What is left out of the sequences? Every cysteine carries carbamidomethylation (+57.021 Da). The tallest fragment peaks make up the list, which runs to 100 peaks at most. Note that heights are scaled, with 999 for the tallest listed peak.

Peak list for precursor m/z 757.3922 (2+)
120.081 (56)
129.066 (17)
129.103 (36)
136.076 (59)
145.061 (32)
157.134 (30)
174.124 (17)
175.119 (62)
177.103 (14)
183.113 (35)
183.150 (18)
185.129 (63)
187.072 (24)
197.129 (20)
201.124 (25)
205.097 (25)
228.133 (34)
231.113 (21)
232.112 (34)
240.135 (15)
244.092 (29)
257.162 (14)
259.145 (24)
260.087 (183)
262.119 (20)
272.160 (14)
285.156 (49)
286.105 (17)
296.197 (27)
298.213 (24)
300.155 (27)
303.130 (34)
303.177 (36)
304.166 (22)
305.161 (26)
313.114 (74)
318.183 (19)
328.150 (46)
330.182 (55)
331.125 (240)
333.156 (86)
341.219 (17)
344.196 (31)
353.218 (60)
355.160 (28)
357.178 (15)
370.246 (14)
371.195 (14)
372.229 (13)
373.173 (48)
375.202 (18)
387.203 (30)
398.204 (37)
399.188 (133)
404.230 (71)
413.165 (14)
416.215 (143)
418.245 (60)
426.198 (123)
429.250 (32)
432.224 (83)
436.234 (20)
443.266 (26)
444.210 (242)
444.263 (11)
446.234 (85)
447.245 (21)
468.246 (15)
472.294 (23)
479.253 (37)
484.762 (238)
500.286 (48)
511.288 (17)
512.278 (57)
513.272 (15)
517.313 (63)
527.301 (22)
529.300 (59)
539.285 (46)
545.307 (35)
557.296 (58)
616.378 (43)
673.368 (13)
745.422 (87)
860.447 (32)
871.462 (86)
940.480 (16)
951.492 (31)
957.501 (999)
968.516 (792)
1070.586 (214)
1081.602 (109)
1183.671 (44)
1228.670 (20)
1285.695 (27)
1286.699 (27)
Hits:
#1 SGDALLPDEAVSALR (confidence 90%)
Modifications: none | Error: -5.6 ppm | Intensity explained: 48% | Bonds covered: 9 of 14 | Protein: hydroxymethylpyrimidine kinase (Pden_0042, A1AY15) | Location: 128-142 | Species: Paracoccus denitrificans | Measured neutral mass: 1512.770 Da | Order not fixed by the main ion series: S1-G2, A10-L14
Explained peaks: {"b2": 145.061, "internal AL-CO": 157.134, "y1": 175.119, "internal AL": 185.129, "internal DA": 187.072, "internal GDA": 244.092, "b3": 260.087, "internal SAL": 272.160, "internal ALL": 298.213, "internal DAL": 300.155, "a4": 303.130, "b4-H2O": 313.114, "b4": 331.125, "internal GDAL": 357.178, "internal PDEA": 413.165, "a5": 416.215, "b5-H2O": 426.198, "y4-NH3": 429.250, "b5": 444.210, "y9(2+)": 479.253, "a6": 529.300, "b6-H2O": 539.285, "b6": 557.296, "y6": 616.378, "y7": 745.422, "y8": 860.447, "y9-NH3": 940.480, "y9": 957.501, "y10": 1070.586, "y11": 1183.671}
Probably mixed in: GAVGFLPPTLQEGAR (2+, m/z 756.91): b2 129.066, b3 228.133, b4 285.156, y3 303.177, b5 432.224, b6 545.307, y8 871.462, y9 968.516, b11 1081.602, y11 1228.670, y12 1285.695

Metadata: Sample origin: Paracoccus denitrificans PD1222. The study asks how marine Proteobacteria assimilate glyoxylate derived from glycolate, and proposes the β-hydroxyaspartate cycle. The proteome of Paracoccus denitrificans grown on glycolate was compared with growth on succinate, with four replicate cultures per carbon source. Experimental condition: strain: PD1222; material: cells; time: mid-exponential phase; extract: SDS lysate, tryptic peptides (SP3). For digestion, trypsin was used. Data were collected on Q Exactive.